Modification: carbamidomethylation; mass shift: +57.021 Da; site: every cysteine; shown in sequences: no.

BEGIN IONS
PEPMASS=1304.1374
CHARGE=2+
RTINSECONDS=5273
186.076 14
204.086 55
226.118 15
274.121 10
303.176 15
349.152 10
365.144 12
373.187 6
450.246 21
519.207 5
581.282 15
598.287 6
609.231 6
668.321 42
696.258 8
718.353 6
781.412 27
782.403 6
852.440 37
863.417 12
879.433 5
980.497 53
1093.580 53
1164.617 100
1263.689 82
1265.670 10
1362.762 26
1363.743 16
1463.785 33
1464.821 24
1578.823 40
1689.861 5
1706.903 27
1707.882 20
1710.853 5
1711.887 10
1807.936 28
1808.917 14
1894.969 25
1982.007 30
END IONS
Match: NSYGGFSSTQDTVVALQALSMFGAR
Confidence: high
Runners-up: n/a
Mods: none
Molecular formula: C113H175N31O38S
Error: +6.4 ppm
Matched intensity: 74%
Precursor neutral mass: 2606.260 Da
Order taken from the database: N1-Y3, G4-F6, G23-R25
What each peak is: 303.176 is y3; 349.152 is int(GGFS); 365.144 is b3; 450.246 is y4; 581.282 is y5; 609.231 is b6-NH3; 668.321 is y6; 696.258 is b7-NH3; 781.412 is y7; 852.440 is y8; 980.497 is y9; 1093.580 is y10; 1164.617 is y11; 1263.689 is y12; 1362.762 is y13; 1463.785 is y14; 1578.823 is y15; 1689.861 is y16-NH3; 1706.903 is y16; 1807.936 is y17; 1894.969 is y18; 1982.007 is y19

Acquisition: Biological source: Dreissena polymorpha. The study looks for immune proteins of the zebra mussel Dreissena polymorpha by exposing pooled hemolymph ex vivo for 4 h to the protozoan Cryptosporidium parvum or to RNA poly I:C (a virus mimic), against unexposed controls. Hemocytes and plasma were analysed separately by label-free shotgun proteomics, with five replicates per condition and compartment. Digestion of the proteins employed trypsin. Instrument of acquisition: Q Exactive HF.